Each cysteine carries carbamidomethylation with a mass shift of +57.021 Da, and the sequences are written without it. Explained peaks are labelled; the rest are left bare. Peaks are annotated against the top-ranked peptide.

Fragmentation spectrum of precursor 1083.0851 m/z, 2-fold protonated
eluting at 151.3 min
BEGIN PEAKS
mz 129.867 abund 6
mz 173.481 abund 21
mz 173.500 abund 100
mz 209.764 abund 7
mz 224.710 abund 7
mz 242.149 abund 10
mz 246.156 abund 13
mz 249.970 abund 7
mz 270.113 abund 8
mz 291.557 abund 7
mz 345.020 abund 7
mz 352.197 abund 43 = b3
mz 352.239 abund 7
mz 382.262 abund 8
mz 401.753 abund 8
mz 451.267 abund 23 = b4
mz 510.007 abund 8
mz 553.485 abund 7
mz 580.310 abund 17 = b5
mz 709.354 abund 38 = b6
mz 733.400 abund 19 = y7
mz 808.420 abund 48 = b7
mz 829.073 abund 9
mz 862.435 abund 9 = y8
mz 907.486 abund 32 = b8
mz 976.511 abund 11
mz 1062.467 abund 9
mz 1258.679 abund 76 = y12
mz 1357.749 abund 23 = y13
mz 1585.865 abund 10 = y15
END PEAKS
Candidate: TLHVEEVVPSVIEPSFGLGR
Probability: 90%
Mods: none
Intensity explained: 57%
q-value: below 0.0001

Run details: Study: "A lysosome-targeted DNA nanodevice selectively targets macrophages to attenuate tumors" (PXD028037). The sample was taken from Mus musculus. The study asks why tumor-associated macrophages cross-present antigens poorly, linking this to hyperactive lysosomal cysteine protease activity, and tests a lysosome-targeted DNA nanodevice (E64-DNA) that inhibits these proteases in mouse tumor models. Proteomics compared whole-cell lysates of M1 and M2 bone marrow-derived macrophages and sorted M1-like and M2-like tumor-associated macrophages. Proteolysis: trypsin. Measured on Orbitrap Fusion Lumos (HCD).